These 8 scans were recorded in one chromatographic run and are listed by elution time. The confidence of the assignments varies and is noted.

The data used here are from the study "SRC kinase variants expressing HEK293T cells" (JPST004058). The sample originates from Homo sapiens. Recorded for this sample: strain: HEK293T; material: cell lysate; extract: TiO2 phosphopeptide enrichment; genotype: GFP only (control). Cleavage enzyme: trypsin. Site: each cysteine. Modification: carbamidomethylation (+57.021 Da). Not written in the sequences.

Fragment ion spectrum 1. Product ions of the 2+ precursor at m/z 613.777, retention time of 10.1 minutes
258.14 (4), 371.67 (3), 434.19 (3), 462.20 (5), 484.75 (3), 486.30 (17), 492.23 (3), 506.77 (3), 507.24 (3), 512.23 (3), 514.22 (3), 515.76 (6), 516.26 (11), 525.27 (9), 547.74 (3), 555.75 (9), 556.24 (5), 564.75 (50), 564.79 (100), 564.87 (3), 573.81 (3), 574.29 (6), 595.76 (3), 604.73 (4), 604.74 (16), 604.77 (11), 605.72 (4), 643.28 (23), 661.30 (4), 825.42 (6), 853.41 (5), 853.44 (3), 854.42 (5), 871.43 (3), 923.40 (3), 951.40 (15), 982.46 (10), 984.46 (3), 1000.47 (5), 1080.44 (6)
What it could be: {"GSSERGS[+79.9663]PIEK": "more likely than not, 70%", "GSS[+79.9663]ERGSPIEK": "less likely, 10%", "GS[+79.9663]SERGSPIEK": "less likely, 10%"}
Same sequence; the site is what is uncertain.
Protein: Zinc finger transcription factor Trps1 (TRPS1, Q9UHF7)
Annotated peaks under the best match:
- y4, 486.30
- b9, 951.40
- b10, 1080.44
- y2-H2O, 258.14
- b6-H2O, 556.24
- b7-H3PO4, 643.28
- b9-H3PO4, 853.41
- b10-H3PO4, 982.46
- a9, 923.40
- precursor-H3PO4²⁺, 564.79
- precursor-H2O²⁺, 604.77

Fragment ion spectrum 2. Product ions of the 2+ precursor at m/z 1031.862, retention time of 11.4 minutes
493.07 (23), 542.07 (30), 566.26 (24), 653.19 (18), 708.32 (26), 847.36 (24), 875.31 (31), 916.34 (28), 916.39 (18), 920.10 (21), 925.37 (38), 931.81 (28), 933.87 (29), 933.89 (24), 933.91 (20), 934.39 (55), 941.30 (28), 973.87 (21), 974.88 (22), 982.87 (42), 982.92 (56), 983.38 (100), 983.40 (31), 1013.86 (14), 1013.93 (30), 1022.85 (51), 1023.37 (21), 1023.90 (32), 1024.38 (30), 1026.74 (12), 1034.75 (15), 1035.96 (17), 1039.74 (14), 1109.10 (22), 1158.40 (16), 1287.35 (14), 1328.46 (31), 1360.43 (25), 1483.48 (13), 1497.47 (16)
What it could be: {"VTSDYHSGSSS[+79.9663]SDEETS[+79.9663]K": "less likely, 15%", "VTSDYHSGSSS[+79.9663]S[+79.9663]DEETSK": "less likely, 10%", "VTSDYHSGSS[+79.9663]SS[+79.9663]DEETSK": "less likely, 10%", "VTSDYHSGSS[+79.9663]S[+79.9663]SDEETSK": "less likely, 10%", "anything else": "about even, 55%"}
Same sequence; the site is what is uncertain.
Annotated peaks under the best match:
- y7, 875.31
- y12, 1360.43
- y13, 1497.47
- y16²⁺, 931.81
- b8, 847.36
- b9, 934.39
- b9-H2O, 916.39
- precursor-H3PO4²⁺, 982.87
- precursor-H2O²⁺, 1022.85

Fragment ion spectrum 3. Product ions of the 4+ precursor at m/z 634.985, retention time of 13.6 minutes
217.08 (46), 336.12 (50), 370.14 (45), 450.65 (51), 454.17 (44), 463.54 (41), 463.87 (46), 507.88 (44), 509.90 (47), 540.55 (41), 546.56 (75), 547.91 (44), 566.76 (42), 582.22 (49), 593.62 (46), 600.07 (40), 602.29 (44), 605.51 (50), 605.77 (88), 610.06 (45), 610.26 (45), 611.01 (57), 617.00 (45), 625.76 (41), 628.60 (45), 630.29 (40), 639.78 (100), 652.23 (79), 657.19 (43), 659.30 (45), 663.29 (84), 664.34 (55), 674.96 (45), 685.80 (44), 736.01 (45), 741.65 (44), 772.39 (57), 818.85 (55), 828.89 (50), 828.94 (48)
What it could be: {"KMSDDEDDDEEEY[+79.9663]GKEEHEK": "about even, 40%", "KMS[+79.9663]DDEDDDEEEYGKEEHEK": "less likely, 20%", "anything else": "about even, 40%"}
Same sequence; the site is what is uncertain.
Annotated peaks under the best match: none made

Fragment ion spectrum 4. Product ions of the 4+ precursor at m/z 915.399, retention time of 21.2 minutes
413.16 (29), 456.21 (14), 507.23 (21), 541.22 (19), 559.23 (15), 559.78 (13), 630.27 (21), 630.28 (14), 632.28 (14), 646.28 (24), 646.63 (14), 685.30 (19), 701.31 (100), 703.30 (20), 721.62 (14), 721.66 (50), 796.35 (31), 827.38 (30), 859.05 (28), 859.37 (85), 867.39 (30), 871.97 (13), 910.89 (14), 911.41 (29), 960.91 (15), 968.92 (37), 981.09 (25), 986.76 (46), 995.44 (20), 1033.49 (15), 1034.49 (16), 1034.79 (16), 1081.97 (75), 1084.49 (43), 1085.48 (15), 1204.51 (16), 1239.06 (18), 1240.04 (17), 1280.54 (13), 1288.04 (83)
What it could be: {"AQETEAAPSQAPADEPEPESAAAQSQENQDT[+79.9663]RPK": "about even, 40%", "AQETEAAPSQAPADEPEPESAAAQS[+79.9663]QENQDTRPK": "less likely, 15%", "AQETEAAPSQAPADEPEPES[+79.9663]AAAQSQENQDTRPK": "less likely, 5%", "anything else": "about even, 40%"}
Same sequence; the site is what is uncertain.
Annotated peaks under the best match:
- y17²⁺, 968.92
- y17³⁺, 646.28
- y19²⁺, 1081.97
- y19³⁺, 721.66
- y23²⁺, 1288.04
- y23³⁺, 859.05
- y27³⁺, 986.76
- b5, 559.23
- b6, 630.27
- b7, 701.31
- b11, 1084.49
- y16-H2O²⁺, 911.41
- y23-H3PO4²⁺, 1239.06
- b4-NH3, 413.16
- b5-H2O, 541.22
- b9-H2O, 867.39
- b10-H2O, 995.44
- precursor-H2O⁴⁺, 910.89
- int. PESAA, 456.21

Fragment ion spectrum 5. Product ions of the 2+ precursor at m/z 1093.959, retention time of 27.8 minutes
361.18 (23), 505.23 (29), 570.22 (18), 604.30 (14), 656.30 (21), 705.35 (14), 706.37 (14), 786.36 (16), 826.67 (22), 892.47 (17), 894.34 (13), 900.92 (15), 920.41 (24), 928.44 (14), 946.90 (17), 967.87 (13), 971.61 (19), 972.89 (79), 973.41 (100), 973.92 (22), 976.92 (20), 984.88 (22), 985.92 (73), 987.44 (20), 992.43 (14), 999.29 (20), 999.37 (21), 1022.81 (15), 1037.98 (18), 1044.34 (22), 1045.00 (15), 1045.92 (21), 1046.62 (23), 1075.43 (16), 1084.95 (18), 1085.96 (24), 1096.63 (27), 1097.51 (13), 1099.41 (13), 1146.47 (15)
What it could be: {"SEPSGEINIDS[+79.9663]SGETVGSGER": "about even, 50%", "SEPSGEINIDSS[+79.9663]GETVGSGER": "less likely, 35%"}
Same sequence; the site is what is uncertain.
Protein: Condensin-2 complex subunit D3 (NCAPD3, P42695)
Annotated peaks under the best match:
- y3, 361.18
- y5, 505.23
- y6, 604.30
- y7, 705.35
- y19²⁺, 985.92
- y19-H2O²⁺, 976.92
- precursor-H2O²⁺, 1084.95

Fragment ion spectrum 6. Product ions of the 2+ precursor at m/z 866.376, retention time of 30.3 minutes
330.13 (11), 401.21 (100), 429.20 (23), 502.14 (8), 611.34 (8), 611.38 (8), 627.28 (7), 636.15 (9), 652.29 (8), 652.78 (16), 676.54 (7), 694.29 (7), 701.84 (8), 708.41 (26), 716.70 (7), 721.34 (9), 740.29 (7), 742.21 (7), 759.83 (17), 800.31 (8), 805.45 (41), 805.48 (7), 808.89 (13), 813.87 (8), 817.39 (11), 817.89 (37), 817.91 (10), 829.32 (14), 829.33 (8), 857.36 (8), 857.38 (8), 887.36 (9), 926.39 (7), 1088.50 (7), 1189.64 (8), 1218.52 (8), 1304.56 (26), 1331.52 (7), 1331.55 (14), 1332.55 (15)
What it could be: {"DVDVSEDS[+79.9663]PPPLPER": "more likely than not, 70%", "DVDVS[+79.9663]EDSPPPLPER": "less likely, 20%"}
Same sequence; the site is what is uncertain.
Protein: Tyrosine-protein phosphatase non-receptor type 12 (PTPN12, Q05209)
Annotated peaks under the best match:
- y3, 401.21
- y5, 611.34
- y6, 708.41
- y7, 805.45
- y11²⁺, 652.29
- b3, 330.13
- b4, 429.20
- b12, 1331.55
- b6-H2O, 627.28
- b8-H3PO4, 829.32
- b9-H3PO4, 926.39
- precursor-H3PO4²⁺, 817.39
- precursor-H2O²⁺, 857.38
- b12 isotope, 1332.55

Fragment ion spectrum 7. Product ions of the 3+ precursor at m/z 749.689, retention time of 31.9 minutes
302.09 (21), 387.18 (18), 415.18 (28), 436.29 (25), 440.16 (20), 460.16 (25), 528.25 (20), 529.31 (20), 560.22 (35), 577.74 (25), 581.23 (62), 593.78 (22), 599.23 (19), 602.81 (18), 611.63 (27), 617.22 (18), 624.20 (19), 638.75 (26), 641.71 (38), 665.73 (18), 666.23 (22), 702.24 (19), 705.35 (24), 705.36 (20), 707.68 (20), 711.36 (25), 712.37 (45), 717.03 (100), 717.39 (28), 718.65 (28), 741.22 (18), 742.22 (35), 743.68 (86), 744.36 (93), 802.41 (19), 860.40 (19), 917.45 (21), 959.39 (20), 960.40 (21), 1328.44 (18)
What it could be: {"EDGLLPKPLS[+79.9663]SGGEEEEKPR": "about even, 45%", "EDGLLPKPLSS[+79.9663]GGEEEEKPR": "about even, 40%"}
Same sequence; the site is what is uncertain.
Protein: Cell cycle and apoptosis regulator protein 2 (CCAR2, Q8N163)
Annotated peaks under the best match:
- y4, 529.31
- y15²⁺, 860.40
- b3, 302.09
- b4, 415.18
- y11-H3PO4²⁺, 593.78
- precursor-H3PO4³⁺, 717.03
- precursor-H2O³⁺, 743.68

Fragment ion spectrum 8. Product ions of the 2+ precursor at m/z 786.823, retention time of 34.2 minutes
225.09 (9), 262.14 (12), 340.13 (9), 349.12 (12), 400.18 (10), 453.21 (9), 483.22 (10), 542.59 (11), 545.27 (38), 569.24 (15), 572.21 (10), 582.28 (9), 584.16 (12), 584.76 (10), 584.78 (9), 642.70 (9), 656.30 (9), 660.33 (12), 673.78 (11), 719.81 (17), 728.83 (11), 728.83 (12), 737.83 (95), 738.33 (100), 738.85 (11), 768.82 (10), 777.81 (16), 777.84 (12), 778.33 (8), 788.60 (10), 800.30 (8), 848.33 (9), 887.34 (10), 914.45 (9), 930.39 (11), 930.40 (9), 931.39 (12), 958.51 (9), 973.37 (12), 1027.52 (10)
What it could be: {"HSDLFSSSS[+79.9663]PWDK": "about even, 55%", "HSDLFS[+79.9663]SSSPWDK": "less likely, 20%", "HSDLFSSS[+79.9663]SPWDK": "less likely, 10%", "HSDLFSS[+79.9663]SSPWDK": "less likely, 10%"}
Same sequence; the site is what is uncertain.
Annotated peaks under the best match:
- y2, 262.14
- y4, 545.27
- y8, 973.37
- b2, 225.09
- b3, 340.13
- b4, 453.21
- b9-H3PO4, 930.40
- precursor-H3PO4²⁺, 737.83
- precursor-H2O²⁺, 777.81
- precursor-H3PO4²⁺ isotope, 738.33